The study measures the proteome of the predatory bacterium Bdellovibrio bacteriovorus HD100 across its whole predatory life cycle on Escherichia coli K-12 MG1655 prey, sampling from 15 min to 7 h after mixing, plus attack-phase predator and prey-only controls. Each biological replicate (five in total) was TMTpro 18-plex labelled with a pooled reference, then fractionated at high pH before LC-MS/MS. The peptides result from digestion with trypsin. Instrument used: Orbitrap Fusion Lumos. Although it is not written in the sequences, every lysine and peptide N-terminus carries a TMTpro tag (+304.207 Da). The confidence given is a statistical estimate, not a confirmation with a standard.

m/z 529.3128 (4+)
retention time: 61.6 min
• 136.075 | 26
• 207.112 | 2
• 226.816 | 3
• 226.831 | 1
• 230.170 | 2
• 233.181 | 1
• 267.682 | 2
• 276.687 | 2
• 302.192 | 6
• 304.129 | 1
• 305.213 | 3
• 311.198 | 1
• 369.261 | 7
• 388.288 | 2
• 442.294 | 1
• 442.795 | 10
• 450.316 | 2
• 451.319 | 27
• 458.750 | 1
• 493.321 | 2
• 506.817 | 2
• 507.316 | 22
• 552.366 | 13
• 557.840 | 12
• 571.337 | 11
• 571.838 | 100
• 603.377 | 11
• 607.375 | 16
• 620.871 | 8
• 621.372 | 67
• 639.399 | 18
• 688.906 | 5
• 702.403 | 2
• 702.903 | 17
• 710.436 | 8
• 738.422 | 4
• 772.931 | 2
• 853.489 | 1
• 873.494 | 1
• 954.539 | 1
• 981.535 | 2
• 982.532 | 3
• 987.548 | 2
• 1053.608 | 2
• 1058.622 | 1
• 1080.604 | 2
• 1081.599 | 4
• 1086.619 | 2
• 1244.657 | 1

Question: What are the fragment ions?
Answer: y1 +K at 451.319; y2 +T at 552.366; y2++ at 276.687; y3 +S at 639.399; y4 +A at 710.436; y5 +Y at 873.494; b1++ +K at 369.261; b2++ +F at 442.795; b3++ +E at 507.316; b4++ +E at 571.838; b5++ +V at 621.372; b6++ +Y at 702.903; b7++ +A at 738.422; y2-H2O++ at 267.682; y3-H2O++ at 311.198; b8-H2O++ at 772.931; imm Y at 136.075; whole tag at 305.213

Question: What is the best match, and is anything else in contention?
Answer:
- KFEEVYASTK - 99%